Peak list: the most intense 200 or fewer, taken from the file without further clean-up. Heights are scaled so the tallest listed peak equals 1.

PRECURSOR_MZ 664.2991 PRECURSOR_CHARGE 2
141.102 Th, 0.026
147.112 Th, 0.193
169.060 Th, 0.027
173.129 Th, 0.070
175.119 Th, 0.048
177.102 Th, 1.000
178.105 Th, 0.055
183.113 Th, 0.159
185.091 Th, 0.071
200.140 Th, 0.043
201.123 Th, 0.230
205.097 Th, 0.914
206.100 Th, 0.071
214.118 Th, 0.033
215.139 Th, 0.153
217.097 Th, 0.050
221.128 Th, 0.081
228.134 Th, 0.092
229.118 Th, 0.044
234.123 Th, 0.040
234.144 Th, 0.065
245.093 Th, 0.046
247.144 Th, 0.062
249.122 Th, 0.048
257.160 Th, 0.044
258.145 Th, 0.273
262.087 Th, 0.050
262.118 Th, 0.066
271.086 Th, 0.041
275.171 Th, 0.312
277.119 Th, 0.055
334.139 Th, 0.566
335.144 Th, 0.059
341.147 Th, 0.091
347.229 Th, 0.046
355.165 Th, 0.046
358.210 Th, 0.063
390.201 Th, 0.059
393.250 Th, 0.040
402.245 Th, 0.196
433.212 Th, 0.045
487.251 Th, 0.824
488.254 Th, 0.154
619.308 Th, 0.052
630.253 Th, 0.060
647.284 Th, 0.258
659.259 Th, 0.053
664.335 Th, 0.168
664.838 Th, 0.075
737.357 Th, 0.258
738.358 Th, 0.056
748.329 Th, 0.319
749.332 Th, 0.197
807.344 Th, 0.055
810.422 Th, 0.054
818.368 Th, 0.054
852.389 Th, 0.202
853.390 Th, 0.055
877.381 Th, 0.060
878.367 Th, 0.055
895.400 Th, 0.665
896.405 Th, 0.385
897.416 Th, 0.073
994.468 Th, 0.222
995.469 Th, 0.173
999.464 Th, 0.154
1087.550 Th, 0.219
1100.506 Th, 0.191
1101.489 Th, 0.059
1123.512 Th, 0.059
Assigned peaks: y1 +K (147.112), y2 +Q (275.171), y3 +D (390.201), y4 +P (487.251), y5 +C[Carbamidomethyl] (647.284), y6 +T (748.329), y7 +F (895.400), y8 +V (994.468), y9 +E (1123.512), b2 +GF (205.097), b3 +E (334.139), b4 +V (433.212), y2-18 (257.160), y2-17 (258.145), y5-17 (630.253), y7-18 (877.381), y7-17 (878.367), a2 (177.102), internal EV-28 (201.123), internal FT-28 (221.128), internal EV (229.118), internal VF (247.144), internal FT (249.122), internal TC[Carbamidomethyl] (262.087), internal FE (277.119), internal PDQ (341.147), a2 M+1 (178.105), b2 M+1 (206.100), b3 M+1 (335.144), y4 M+1 (488.254), y6 M+1 (749.332), y7 M+1 (896.405), y7 M+2 (897.416), y8 M+1 (995.469)
Peptide candidates:
  GFEVFTC[Carbamidomethyl]PDQK, strong
PTMs: carbamidomethylation on C7
Molecular formula: C59H86N14O19S
Theoretical neutral mass: 1326.5914 Da
Precursor error: -5.9 ppm
Matched intensity: 71%
Neutral mass: 1326.584 Da

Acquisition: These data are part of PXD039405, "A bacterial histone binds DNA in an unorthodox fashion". Conditions of this sample: organism: Bdellovibrio bacteriovorus; material: cells; extract: whole cell extract; method: Q Exactive, HCD, 120 min gradient. The proteins were cleaved with trypsin. Method used for fragmentation: HCD.